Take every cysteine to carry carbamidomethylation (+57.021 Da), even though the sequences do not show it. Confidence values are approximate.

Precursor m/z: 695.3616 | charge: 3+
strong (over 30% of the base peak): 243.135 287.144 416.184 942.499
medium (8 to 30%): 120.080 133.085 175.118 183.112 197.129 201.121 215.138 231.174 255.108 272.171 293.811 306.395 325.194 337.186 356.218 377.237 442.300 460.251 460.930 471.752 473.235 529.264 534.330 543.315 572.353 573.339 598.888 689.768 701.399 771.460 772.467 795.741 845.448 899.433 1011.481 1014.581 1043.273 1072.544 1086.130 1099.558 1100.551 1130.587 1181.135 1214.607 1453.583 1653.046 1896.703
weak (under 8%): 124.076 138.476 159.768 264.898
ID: (+42.01)-MLELIEVNGTPGSQLSTPR
Assignment confidence: almost certain
Modifications: acetylation on the N-terminus; Molecular formula: C89H150N24O31S; Precursor error: +0.5 ppm; Matched intensity: 52%; Backbone bonds with an ion: 12 of 18; Taxon: Mus musculus; Neutral mass: 2083.063 Da; Order not fixed by the main ion series: M1-L2, I5-V7, G9-T10, G12-S13, S16-T17
Peak identities: 175.118: y1, 215.138: int LE-CO, 243.135: int LE, 272.171: y2, 287.144: b2, 356.218: int LEL, 416.184: b3, 460.251: y4, 471.752: y9^2, 529.264: b4, 573.339: y5, 701.399: y6, 845.448: y8, 942.499: y9, 1100.551: y11, 1214.607: y12

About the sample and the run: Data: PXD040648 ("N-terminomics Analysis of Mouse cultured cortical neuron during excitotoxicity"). Derived from Mus musculus. Sample conditions: strain: C57BL/6; material: primary cortical neurons (embryonic, 7 days in vitro); medium: neurobasal medium with B27; extract: N-terminal peptide enrichment (TAILS); fraction: fraction 2. Cleavage enzyme: trypsin. Peptides were fragmented with HCD and the spectra were recorded on LTQ Orbitrap.